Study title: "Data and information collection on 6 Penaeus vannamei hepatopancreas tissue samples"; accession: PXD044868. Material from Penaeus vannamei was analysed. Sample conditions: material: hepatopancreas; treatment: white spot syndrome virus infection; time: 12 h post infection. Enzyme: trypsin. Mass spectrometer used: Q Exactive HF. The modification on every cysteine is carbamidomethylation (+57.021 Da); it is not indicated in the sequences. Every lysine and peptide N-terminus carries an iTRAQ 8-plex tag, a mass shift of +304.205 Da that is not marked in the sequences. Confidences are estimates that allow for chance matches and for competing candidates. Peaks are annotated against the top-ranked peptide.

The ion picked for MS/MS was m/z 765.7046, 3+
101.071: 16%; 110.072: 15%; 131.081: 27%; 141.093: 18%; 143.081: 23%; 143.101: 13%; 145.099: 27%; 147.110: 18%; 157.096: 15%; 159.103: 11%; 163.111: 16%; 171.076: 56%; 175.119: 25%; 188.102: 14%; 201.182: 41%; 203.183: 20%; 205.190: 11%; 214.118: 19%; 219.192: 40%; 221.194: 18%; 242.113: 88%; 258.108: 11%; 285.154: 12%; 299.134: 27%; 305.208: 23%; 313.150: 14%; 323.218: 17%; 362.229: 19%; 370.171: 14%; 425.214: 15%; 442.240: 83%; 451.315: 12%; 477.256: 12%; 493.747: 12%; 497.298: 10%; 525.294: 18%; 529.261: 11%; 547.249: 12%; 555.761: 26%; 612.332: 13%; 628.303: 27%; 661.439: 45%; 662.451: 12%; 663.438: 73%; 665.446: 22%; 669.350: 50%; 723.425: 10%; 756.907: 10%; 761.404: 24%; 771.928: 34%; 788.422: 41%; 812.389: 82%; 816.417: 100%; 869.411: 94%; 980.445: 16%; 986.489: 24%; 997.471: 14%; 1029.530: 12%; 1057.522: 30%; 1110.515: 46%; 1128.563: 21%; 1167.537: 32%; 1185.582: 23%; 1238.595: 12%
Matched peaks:
ion	m/z
immonium Q	101.071
int AA	143.081
int P(ox)G	171.076
y1	175.119
int P(ox)Q-CO	214.118
int P(ox)Q	242.113
int AGE	258.108
int GP(ox)Q	299.134
int P(ox)GAA	313.150
int AGP(ox)Q	370.171
y4-NH3	425.214
y4	442.240
a2	497.298
b2	525.294
y11-NH3++	547.249
y11++	555.761
b3	612.332
y6	628.303
b4	669.350
a5	788.422
y8	812.389
b5	816.417
y9	869.411
y10-NH3	980.445
b7	986.489
y10	997.471
a8	1029.530
b8	1057.522
y11	1110.515
b9	1128.563
y12	1167.537
b10	1185.582
Sequence: GYSGFP(ox)GAAGP(ox)QGP(ox)AGEP(ox)GPR
Match confidence: 70%
Next best: something else, probability 30%